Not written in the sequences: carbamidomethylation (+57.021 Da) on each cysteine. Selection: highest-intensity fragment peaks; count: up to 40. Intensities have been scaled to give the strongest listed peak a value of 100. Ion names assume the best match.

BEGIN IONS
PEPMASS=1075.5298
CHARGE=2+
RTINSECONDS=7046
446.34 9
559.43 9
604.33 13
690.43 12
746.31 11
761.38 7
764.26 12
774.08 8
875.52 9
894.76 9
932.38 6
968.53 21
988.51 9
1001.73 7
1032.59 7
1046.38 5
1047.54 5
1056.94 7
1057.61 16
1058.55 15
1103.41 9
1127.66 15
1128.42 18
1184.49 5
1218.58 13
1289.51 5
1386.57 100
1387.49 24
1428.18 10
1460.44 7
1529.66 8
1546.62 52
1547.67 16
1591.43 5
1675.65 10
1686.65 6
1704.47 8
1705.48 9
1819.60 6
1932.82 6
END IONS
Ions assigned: 446.34 (y4), 559.43 (y5), 604.33 (b5), 690.43 (y6), 746.31 (b6-H2O), 761.38 (y7), 764.26 (b6), 774.08 (y14 2+), 875.52 (y8), 894.76 (y16 2+), 932.38 (b8), 968.53 (y17 2+), 988.51 (y9), 1047.54 (b9), 1103.41 (y10), 1218.58 (y11), 1289.51 (y12), 1386.57 (y13), 1387.49 (y13 iso1), 1460.44 (b13), 1529.66 (y14-NH3), 1546.62 (y14), 1547.67 (y14 iso1), 1675.65 (y15), 1686.65 (b15-H2O), 1819.60 (b16), 1932.82 (b17)
Best hit: LTFLECPADDLNAMIDIAK (99%)
Modifications: only the fixed ones
Formula: C94H152N22O31S2
Precursor error: +0.7 ppm
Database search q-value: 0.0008
From protein: Ribosome biogenesis protein BMS1 (BMS1, Q08965)
Location: 115-133
Protein's organism: Saccharomyces cerevisiae

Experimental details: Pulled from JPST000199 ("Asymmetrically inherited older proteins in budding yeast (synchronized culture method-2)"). In terms of species, the sample is from Saccharomyces cerevisiae. Cleavage enzyme: trypsin. Recorded on LTQ Orbitrap. Expect fragment mass errors of up to 0.5 m/z.